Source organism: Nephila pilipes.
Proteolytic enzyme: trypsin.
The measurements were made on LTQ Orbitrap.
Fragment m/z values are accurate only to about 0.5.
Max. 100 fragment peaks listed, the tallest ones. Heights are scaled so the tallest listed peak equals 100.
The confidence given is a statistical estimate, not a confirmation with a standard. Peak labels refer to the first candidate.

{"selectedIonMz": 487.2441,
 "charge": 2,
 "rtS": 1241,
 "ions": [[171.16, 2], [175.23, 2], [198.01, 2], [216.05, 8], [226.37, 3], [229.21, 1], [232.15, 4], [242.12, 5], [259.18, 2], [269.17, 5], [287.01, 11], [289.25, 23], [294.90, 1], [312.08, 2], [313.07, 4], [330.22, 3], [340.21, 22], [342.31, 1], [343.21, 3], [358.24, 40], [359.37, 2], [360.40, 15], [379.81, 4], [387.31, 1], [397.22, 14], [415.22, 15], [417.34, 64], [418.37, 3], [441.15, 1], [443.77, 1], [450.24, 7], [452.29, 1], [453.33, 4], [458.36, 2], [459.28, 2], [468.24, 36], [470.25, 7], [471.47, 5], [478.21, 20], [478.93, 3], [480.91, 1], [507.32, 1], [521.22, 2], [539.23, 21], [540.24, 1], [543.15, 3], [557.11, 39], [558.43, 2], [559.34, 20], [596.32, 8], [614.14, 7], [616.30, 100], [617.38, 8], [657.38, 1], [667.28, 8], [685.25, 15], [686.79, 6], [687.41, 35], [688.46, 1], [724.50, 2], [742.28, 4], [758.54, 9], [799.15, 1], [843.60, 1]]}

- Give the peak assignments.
  232.15	y2
289.25	y3
360.40	y4
417.34	y5
559.34	y7
616.30	y8
687.41	y9
758.54	y10
379.81	y10^2+
216.05	b3
287.01	b4
358.24	b5
415.22	b6
557.11	b8
614.14	b9
685.25	b10
742.28	b11
343.21	y4-NH3
470.25	y6-H2O
269.17	b4-H2O
340.21	b5-H2O
397.22	b6-H2O
468.24	b7-H2O
539.23	b8-H2O
596.32	b9-H2O
667.28	b10-H2O
330.22	a5
478.21	prec-H2O^2+
359.37	b5 13C
418.37	y5 13C
540.24	b8-H2O 13C
617.38	y8 13C
688.46	y9 13C

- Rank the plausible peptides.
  {"SGAAAGAAGAGGR": "99%"}

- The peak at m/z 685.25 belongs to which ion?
  The ion b10 accounts for m/z 685.25: the first 10 residues (SGAAAGAAGA), charge 1+.